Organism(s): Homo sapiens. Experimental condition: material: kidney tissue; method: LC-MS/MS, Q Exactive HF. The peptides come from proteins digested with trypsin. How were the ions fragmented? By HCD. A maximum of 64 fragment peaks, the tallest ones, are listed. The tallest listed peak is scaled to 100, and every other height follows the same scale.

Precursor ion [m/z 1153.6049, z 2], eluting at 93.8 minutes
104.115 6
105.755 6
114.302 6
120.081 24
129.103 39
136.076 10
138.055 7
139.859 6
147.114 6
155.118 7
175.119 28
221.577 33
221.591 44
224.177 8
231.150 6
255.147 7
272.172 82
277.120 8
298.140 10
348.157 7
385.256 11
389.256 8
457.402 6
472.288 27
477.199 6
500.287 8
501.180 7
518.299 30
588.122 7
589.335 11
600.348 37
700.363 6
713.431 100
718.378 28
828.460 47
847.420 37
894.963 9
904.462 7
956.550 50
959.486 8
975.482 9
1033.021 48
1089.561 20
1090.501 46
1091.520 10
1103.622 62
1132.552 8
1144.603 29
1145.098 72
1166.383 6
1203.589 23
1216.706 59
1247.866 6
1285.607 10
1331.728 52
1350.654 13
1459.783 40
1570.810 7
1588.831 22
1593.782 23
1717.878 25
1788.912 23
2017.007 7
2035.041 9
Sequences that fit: {"KLFEAEEQDLFKDIQSLPR": "99%"}
Molecular formula: C104H164N26O33
Theoretical neutral mass: 2305.1954 Da
Mass error: -0.1 ppm
Backbone bonds with an ion: 18 of 18
Precursor neutral mass: 2305.195 Da
Residues whose order the peaks leave open: none
Explained peaks:
| m/z | ion |
|---|---|
| 120.081 | imm(F) |
| 175.119 | y1 |
| 224.177 | b2-H2O |
| 255.147 | y2-NH3 |
| 272.172 | y2 |
| 277.120 | internal FE |
| 348.157 | internal FEA |
| 385.256 | y3 |
| 389.256 | b3 |
| 472.288 | y4 |
| 477.199 | internal FEAE |
| 500.287 | b4-H2O |
| 518.299 | b4 |
| 589.335 | b5 |
| 600.348 | y5 |
| 700.363 | b6-H2O |
| 713.431 | y6 |
| 718.378 | b6 |
| 828.460 | y7 |
| 847.420 | b7 |
| 894.963 | y15++ |
| 956.550 | y8 |
| 959.486 | y16++ |
| 975.482 | b8 |
| 1033.021 | y17++ |
| 1089.561 | y18++ |
| 1090.501 | b9 |
| 1103.622 | y9 |
| 1144.603 | precursor-H2O++ |
| 1145.098 | precursor-NH3++ |
| 1203.589 | b10 |
| 1216.706 | y10 |
| 1331.728 | y11 |
| 1350.654 | b11 |
| 1459.783 | y12 |
| 1570.810 | y13-H2O |
| 1588.831 | y13 |
| 1593.782 | b13 |
| 1717.878 | y14 |
| 1788.912 | y15 |
| 2035.041 | b17 |